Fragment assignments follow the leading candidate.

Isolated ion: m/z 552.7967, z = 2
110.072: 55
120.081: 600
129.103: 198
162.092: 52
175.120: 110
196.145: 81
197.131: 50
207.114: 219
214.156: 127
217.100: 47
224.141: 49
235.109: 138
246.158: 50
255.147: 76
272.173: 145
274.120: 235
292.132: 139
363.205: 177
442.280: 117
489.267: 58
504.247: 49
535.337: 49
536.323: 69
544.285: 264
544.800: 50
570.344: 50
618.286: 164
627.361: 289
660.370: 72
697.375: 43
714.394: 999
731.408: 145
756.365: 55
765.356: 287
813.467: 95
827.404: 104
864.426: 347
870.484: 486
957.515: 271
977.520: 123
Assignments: 175.120 is y1 +R, 272.173 is y2 +P, 442.280 is y4 +GL, 570.344 is y5 +Q, 627.361 is y6 +G, 714.394 is y7 +S, 813.467 is y8 +V, 870.484 is y9 +G, 957.515 is y10 +S, 235.109 is b2 +FS, 292.132 is b3 +G, 255.147 is y2-NH3, 217.100 is b2-H2O, 274.120 is b3-H2O, 207.114 is a2, 544.285 is prec-NH3++, 120.081 is imm(F)
Match: FSGVSGQGLPR - 0.99
Calculated mass: 1103.5724 Da; Matched intensity: 64%; Neutral mass: 1103.579 Da
Apparently also in the isolation window: QIVFNEEAR (2+, m/z 553.29): 246.158 is y2, 504.247 is y4, 618.286 is y5, 765.356 is y6, 864.426 is y7

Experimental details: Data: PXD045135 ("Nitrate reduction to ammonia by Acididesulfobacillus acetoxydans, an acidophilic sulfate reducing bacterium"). The sample is from Acididesulfobacillus acetoxydans. Experimental condition: strain: DSM 29876; material: cells; medium: anoxic basal medium with glycerol and yeast extract; time: mid-exponential phase; treatment: sulfate as electron acceptor (20 mM sulfate). The enzyme used for digestion was trypsin. The mass spectrometer used was Orbitrap Exploris 480, with HCD as the fragmentation method.